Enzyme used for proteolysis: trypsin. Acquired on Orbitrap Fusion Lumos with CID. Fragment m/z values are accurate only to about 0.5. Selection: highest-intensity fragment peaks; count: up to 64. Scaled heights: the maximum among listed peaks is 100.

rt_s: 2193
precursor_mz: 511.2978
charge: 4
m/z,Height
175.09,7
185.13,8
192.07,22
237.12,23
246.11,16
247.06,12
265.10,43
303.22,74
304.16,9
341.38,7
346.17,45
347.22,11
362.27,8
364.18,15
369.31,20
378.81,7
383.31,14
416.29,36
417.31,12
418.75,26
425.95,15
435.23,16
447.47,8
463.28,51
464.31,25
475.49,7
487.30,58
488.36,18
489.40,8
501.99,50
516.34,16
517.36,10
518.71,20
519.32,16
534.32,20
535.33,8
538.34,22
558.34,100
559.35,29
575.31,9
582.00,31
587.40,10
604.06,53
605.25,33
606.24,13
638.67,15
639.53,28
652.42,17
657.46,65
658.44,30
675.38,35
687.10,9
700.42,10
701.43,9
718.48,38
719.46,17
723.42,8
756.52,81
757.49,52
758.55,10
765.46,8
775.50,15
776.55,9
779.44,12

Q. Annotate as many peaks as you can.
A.
- 604.06: y11(2+)
- 639.53: y12(2+)
- 418.75: b8(2+)
- 518.71: y9(2+)
- 652.42: b6
- 425.95: y7(2+)
- 383.31: b7(2+)
- 779.44: y6
- 575.31: y10(2+)
- 447.47: b9(2+)
- 765.46: b7
- 475.49: y8(2+)
- 175.09: y1

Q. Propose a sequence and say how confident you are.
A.
1. VGRPLEIAGISVAHVDRPR [secure]

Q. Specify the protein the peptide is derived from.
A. Homoserine dehydrogenase (H641_02033, U1GME5), residues 54 to 72; number of other genes with the same peptide: 2.